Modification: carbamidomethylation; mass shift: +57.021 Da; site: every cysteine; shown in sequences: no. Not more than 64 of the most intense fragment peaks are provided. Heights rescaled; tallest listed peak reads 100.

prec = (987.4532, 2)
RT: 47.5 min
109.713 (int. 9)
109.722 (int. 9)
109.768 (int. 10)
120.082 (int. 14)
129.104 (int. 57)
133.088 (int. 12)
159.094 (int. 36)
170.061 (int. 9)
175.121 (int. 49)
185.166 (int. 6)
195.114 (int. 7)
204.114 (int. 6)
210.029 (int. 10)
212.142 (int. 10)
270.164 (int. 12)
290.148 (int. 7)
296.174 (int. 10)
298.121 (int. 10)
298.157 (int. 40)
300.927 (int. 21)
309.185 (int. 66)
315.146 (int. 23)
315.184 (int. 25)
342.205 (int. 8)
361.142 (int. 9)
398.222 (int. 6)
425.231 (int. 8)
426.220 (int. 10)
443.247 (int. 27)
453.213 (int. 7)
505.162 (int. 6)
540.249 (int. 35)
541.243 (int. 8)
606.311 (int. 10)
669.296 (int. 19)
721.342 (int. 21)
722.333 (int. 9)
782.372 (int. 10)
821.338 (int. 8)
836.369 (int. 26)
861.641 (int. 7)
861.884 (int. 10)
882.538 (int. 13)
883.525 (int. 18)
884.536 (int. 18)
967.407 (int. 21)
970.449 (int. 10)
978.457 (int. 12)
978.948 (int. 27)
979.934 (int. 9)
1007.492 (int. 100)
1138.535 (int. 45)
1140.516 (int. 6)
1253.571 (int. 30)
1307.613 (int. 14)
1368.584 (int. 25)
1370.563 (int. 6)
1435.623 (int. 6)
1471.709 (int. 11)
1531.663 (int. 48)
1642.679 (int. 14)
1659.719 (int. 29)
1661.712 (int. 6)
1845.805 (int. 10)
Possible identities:
* KWQYDDMPQLESYDR | 0.99
Mass error: +14.8 ppm | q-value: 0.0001 | Precursor neutral mass: 1972.892 Da
Matched peaks: 175.12 [y1], 290.15 [y2], 453.21 [y3], 540.25 [y4], 669.30 [y5], 782.37 [y6], 1007.49 [y8], 1138.54 [y9], 1253.57 [y10], 1368.58 [y11], 1531.66 [y12], 1659.72 [y13], 1845.81 [y14], 315.18 [b2], 443.25 [b3], 606.31 [b4], 721.34 [b5], 836.37 [b6], 967.41 [b7], 1642.68 [y13-17], 298.16 [b2-17], 425.23 [b3-18], 426.22 [b3-17], 978.46 [precursor-18^2], 978.95 [precursor-17^2], 159.09 [imm(W)]

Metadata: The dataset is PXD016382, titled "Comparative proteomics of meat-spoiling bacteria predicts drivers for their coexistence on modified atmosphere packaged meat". Experimental condition: material: bacterial cells; medium: meat simulation medium; time: exponential growth phase. Peptides were produced with trypsin as the protease. The instrument in this experiment was Q Exactive HF-X; ions were fragmented by HCD.